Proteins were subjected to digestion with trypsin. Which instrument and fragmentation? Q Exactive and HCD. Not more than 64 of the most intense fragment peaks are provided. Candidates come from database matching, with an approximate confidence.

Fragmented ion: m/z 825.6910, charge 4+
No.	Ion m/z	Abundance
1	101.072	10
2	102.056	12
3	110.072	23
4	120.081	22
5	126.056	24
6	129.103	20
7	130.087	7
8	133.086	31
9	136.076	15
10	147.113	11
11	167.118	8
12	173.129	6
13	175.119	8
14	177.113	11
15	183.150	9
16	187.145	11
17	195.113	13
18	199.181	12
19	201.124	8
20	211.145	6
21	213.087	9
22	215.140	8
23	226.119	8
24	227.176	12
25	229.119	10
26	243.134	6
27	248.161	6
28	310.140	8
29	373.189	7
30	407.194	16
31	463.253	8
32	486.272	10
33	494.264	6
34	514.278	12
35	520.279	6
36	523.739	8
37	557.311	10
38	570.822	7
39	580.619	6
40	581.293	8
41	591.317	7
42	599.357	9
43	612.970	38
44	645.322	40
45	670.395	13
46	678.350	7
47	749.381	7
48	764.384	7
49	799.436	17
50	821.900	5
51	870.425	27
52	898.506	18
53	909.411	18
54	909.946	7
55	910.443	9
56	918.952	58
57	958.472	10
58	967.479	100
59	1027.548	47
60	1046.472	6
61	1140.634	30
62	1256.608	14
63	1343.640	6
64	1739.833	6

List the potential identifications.
APQFLIEVELLLPPPDLASPLHC[+57.0215]GTQSQTK, probability 99%

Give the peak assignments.
Imm-Q (101.072), Imm-E (102.056), Imm-H (110.072), Imm-F (120.081), y1-H2O (129.103), y1-NH3 (130.087), y1 (147.113), internal-PP-CO (167.118), internal-LP-CO (183.150), internal-PP (195.113), internal-LI-CO (199.181), internal-EV-CO (201.124), internal-LP (211.145), internal-PD (213.087), internal-IE-CO (215.140), internal-PQ (226.119), internal-LI (227.176), internal-EV (229.119), internal-IE (243.134), y2 (248.161), internal-PPD (310.140), internal-PQF (373.189), internal-PPPD (407.194), y4 (463.253), internal-PQFL (486.272), internal-PPDLA (494.264), internal-PPPDL (520.279), y9 2+ (523.739), b5 (557.311), y16 3+ (580.619), internal-PPDLAS (581.293), y5 (591.317), internal-PQFLI (599.357), y17 3+ (612.970), y18 3+ (645.322), b6 (670.395), y7 (749.381), y14 2+ (764.384), b7 (799.436), y15 2+ (821.900), y16 2+ (870.425), b8 (898.506), y8 (909.411), y17-H2O 2+ (909.946), y17-NH3 2+ (910.443), y17 2+ (918.952), y18-H2O 2+ (958.472), y18 2+ (967.479), b9 (1027.548), y9 (1046.472), b10 (1140.634), y11 (1256.608), y12 (1343.640), y16 (1739.833)

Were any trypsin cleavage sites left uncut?
No.

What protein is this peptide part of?
Fanconi anemia group G protein (FANCG, O15287), residues 318 to 347.